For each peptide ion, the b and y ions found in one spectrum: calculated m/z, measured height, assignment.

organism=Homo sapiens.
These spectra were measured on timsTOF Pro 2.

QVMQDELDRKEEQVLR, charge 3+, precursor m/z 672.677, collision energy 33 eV
1115.515 / 6 = b9
1057.611 / 7 = y8
944.483 / 7 = y15 2+
901.510 / 24 = y7
894.949 / 57 = y14 2+
829.429 / 65 = y13 2+
773.415 / 15 = y6
765.400 / 36 = y12 2+
707.886 / 55 = y11 2+
644.373 / 6 = y5
643.365 / 13 = y10 2+
622.309 / 31 = b10 2+
602.260 / 15 = b5
586.823 / 13 = y9 2+
529.309 / 100 = y8 2+
515.330 / 16 = y4
451.259 / 45 = y7 2+
387.271 / 10 = y3
359.175 / 42 = b3

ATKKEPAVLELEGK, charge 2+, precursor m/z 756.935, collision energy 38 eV
1212.683 / 15 = y11
1180.694 / 45 = b11
1084.589 / 88 = y10
955.546 / 15 = y9
938.567 / 70 = b9
787.456 / 100 = y7
655.377 / 36 = b6
558.325 / 66 = b5
429.282 / 52 = b4

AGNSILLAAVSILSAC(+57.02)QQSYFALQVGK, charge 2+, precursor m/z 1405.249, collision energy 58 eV
1699.847 / 17 = y15
1586.763 / 29 = y14
1499.731 / 29 = y13
1223.736 / 47 = b13
1140.605 / 28 = y10
1012.546 / 33 = y9
997.568 / 79 = b11
910.536 / 29 = b10
811.467 / 51 = b9
762.451 / 42 = y7
615.382 / 100 = y6
544.345 / 88 = y5
431.261 / 88 = y4

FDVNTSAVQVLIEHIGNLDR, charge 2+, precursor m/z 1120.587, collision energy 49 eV
1666.880 / 18 = b15
1663.913 / 49 = y15
1576.881 / 46 = y14
1505.844 / 23 = y13
1406.775 / 54 = y12
1179.648 / 56 = y10
1174.610 / 39 = b11
1066.564 / 100 = y9
962.458 / 65 = b9
953.480 / 19 = y8
834.399 / 39 = b8
824.437 / 86 = y7
687.378 / 72 = y6
664.294 / 44 = b6
577.262 / 47 = b5
574.294 / 21 = y5
517.273 / 37 = y4
476.214 / 53 = b4

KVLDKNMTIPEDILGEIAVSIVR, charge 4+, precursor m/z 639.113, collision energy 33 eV
1043.592 / 11 = b9
943.557 / 61 = y9
757.493 / 19 = y7
749.403 / 58 = b13 2+
644.409 / 21 = y6
573.372 / 26 = y5
570.826 / 46 = b10 2+
474.303 / 100 = y4

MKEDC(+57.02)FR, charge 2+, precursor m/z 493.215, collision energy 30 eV
854.383 / 14 = y6
726.288 / 100 = y5
597.245 / 21 = y4
482.218 / 38 = y3
389.185 / 10 = b3

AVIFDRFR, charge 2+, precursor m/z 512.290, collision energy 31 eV
952.536 / 20 = y7
853.468 / 38 = y6
849.462 / 76 = b7
740.384 / 53 = y5
702.393 / 100 = b6
593.315 / 44 = y4
478.288 / 70 = y3
322.187 / 41 = y2
284.197 / 42 = b3